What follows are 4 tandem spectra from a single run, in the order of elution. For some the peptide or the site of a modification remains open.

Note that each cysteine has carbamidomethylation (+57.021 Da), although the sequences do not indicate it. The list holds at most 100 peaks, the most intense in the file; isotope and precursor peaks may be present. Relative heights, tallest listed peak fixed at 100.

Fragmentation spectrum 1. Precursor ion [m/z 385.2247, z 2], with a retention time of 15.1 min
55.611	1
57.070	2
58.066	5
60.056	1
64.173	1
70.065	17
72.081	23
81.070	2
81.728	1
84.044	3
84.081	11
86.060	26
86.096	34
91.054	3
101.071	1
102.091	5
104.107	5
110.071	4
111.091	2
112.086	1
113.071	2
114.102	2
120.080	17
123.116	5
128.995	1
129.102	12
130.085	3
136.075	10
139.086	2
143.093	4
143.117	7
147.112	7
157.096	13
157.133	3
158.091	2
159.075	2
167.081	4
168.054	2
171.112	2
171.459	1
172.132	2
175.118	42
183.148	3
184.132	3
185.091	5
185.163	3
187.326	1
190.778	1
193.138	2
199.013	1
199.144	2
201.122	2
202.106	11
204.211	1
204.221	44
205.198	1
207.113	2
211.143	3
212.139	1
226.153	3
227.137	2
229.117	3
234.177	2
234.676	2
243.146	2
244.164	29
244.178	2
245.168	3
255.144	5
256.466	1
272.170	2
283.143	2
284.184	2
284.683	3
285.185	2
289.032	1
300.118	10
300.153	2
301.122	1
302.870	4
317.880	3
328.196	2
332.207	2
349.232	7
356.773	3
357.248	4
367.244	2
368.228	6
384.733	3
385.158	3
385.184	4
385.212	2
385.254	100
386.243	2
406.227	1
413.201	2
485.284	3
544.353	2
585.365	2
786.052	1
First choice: [Acetyl]-AADILPK, probable
Assignments: L/I immonium at 86.10, y_2 at 244.16, a_1 at 86.06, P immonium at 70.07, a_2 at 157.10, y_1-H2O at 129.10, K-NH3 immonium at 84.08, b_3 at 300.12, y_1 at 147.11, b_2 at 185.09, b_2-H2O at 167.08, y_3 at 357.25, y_1-NH3 at 130.09, y_2-H2O at 226.15, y_2 iso1 at 245.17, internal-ADI at 300.15, y_2-NH3 at 227.14, b_4 at 413.20, b_3 iso1 at 301.12

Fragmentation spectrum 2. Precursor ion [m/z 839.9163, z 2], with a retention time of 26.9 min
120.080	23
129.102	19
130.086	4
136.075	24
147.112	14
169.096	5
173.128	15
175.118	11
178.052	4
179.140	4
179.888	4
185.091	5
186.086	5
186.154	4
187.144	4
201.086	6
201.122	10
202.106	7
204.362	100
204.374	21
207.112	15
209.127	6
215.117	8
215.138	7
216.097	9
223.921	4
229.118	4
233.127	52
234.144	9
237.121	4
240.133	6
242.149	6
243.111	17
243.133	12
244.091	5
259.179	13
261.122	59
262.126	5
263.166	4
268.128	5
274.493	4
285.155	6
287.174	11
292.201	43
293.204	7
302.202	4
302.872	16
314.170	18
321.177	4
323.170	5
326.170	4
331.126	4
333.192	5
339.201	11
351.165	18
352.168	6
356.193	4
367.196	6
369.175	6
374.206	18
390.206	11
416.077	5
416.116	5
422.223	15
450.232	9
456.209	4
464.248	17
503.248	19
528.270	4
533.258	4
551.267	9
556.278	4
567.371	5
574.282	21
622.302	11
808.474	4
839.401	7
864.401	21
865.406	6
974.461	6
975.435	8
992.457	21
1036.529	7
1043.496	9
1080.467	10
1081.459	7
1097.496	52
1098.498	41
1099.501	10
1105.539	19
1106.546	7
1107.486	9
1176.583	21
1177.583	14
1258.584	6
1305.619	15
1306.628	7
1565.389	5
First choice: [Acetyl]-AFLEALQNQAETSSK, likely
Assignments: b_2 at 261.12, a_2 at 233.13, F immonium at 120.08, b_5 at 574.28, y_11 at 1176.58, y_8 at 864.40, y_9 at 992.46, y_1-H2O at 129.10, y_10 at 1105.54, b_4 at 503.25, b_3 at 374.21, internal-LEA at 314.17, b_2-H2O at 243.11, y_4 at 422.22, y_12 at 1305.62, y_1 at 147.11, y_11 iso1 at 1177.58, y_6 at 622.30, y_2 at 234.14, y_5 at 551.27, y_9-NH3 at 975.44, y_10 iso1 at 1106.55, y_12 iso1 at 1306.63, y_8 iso1 at 865.41, b_2 iso1 at 262.13, y_1-NH3 at 130.09, y_3 at 321.18, y_5-H2O at 533.26, b_5-H2O at 556.28, b_3-H2O at 356.19

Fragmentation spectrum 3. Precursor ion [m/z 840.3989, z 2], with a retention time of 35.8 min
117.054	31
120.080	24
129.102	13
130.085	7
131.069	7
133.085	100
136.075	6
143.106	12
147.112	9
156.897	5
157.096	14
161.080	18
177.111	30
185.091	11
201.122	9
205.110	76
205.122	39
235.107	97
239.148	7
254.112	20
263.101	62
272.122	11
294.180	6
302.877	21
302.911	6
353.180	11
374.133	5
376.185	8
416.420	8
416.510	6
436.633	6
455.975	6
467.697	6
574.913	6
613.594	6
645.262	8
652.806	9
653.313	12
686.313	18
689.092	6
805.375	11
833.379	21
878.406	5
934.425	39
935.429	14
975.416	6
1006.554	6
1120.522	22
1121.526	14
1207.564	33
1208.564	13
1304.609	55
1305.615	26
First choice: DFLPSSVTFSW[Dioxidation]SFK, probable
Assignments: a_2 at 235.11, b_2 at 263.10, y_11 at 1304.61, y_7 at 934.43, y_10 at 1207.56, y_11 iso1 at 1305.62, F immonium at 120.08, y_9 at 1120.52, y_6 at 833.38, internal-PSS-H2O at 254.11, y_5 at 686.31, y_7 iso1 at 935.43, y_9 iso1 at 1121.53, internal-PS-CO at 157.10, y_10 iso1 at 1208.56, y_1-H2O at 129.10, y_11 2+ iso1 at 653.31, internal-PSS at 272.12, internal-PS at 185.09, y_11 2+ at 652.81, y_1 at 147.11, internal-VT at 201.12, b_3 at 376.19, y_1-NH3 at 130.09, y_2 at 294.18

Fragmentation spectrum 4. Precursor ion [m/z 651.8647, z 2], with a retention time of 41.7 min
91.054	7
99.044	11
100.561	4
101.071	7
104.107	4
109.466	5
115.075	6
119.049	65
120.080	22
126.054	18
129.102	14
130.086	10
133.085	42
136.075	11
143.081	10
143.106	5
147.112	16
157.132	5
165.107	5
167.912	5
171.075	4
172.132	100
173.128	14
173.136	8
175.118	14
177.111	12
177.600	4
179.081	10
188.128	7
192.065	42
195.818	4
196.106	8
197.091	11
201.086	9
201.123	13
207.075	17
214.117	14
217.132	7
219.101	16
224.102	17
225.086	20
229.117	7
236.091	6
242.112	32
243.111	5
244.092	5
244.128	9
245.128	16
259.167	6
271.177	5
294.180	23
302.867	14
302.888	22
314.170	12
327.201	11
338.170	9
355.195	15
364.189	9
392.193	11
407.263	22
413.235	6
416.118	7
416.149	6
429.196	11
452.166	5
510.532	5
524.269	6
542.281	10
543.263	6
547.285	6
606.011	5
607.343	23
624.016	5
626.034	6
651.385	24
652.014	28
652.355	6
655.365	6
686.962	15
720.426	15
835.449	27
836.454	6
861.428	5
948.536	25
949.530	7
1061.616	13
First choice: [Acetyl]-QALLDIAELFK, likely
Assignments: b_2 at 242.11, y_7 at 835.45, y_8 at 948.54, y_5 at 607.34, y_2 at 294.18, y_3 at 407.26, F immonium at 120.08, b_2-NH3 at 225.09, b_2-H2O at 224.10, y_1 at 147.11, b_3 at 355.20, y_6 at 720.43, a_2 at 214.12, y_1-H2O at 129.10, y_9 at 1061.62, internal-IAE at 314.17, a_3 at 327.20, internal-DIAE at 429.20, y_1-NH3 at 130.09, a_1 at 143.08, b_3-NH3 at 338.17, Q immonium at 101.07, y_7 iso1 at 836.45, internal-ALLD at 413.24, b_1 at 171.08

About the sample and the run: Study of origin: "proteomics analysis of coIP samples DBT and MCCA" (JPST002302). Species sampled: Mus musculus. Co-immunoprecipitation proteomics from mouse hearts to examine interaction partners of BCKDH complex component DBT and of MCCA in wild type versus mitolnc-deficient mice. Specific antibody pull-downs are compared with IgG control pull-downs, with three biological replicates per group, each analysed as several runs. Proteins were proteolysed with trypsin. Fragmentation was carried out by HCD, with Q Exactive as the instrument.